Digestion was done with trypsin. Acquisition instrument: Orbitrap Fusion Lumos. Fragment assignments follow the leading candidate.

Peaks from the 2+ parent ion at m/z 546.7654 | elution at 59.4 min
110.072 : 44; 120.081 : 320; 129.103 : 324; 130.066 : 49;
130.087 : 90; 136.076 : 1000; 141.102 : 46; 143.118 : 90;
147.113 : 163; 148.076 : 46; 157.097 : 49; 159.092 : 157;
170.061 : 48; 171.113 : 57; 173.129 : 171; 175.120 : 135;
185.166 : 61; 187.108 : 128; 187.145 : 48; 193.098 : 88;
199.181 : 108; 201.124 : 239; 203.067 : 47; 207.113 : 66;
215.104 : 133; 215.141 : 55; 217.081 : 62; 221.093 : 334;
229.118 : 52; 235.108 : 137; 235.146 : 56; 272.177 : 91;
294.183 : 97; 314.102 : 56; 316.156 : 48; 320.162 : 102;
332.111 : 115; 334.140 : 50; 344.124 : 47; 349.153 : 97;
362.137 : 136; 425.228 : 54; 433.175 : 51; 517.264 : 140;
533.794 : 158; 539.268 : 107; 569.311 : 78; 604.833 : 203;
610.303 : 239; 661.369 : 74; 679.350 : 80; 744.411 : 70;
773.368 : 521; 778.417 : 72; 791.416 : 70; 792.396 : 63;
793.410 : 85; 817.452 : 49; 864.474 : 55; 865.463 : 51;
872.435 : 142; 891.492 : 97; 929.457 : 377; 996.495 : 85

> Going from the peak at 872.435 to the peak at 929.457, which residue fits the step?
A difference of 57.022 is observed; it matches glycine (G), residue mass 57.021.

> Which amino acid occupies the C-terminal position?
Lysine (K).

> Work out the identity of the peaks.
147.113: y1 +K
294.183: y2 +F
539.268: y4 +NM
610.303: y5 +A
773.368: y6 +Y
872.435: y7 +V
929.457: y8 +G
221.093: b2 +YG
320.162: b3 +V
129.103: y1-H2O
130.087: y1-NH3
193.098: a2
157.097: internal GV
207.113: internal YA-CO
235.108: internal YA
349.153: internal YAN
120.081: Imm-F
136.076: Imm-Y

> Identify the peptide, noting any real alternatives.
YGVYANMFK (0.99)

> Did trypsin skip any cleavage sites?
No missed sites.

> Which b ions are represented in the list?
b2 and b3.

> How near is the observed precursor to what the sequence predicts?
Computed m/z 546.7628, giving +4.8 ppm error.